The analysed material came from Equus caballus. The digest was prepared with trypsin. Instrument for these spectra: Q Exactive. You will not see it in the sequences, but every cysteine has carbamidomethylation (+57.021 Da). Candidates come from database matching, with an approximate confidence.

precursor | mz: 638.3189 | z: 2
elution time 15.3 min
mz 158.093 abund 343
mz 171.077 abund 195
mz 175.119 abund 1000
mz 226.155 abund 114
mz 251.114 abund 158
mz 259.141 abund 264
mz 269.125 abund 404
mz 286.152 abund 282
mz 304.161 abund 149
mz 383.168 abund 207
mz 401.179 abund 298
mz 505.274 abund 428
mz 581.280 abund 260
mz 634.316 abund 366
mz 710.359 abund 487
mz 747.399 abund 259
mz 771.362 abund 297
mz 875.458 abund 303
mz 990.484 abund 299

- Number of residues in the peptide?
  The peptide has 10 residues.

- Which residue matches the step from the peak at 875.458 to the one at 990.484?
  The match is aspartate (D): gap 115.026, residue mass 115.027.

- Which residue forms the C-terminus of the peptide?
  It is arginine (R).

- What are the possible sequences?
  {"ERDQLETQTR": "99%"}

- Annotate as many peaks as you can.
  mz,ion
175.12,y1
505.27,y4
269.13,b2-NH3
634.32,y5
158.09,y1-NH3
875.46,y7
990.48,y8
401.18,b3
771.36,b6
286.15,b2
259.14,y2-NH3
747.40,y6
383.17,b3-H2O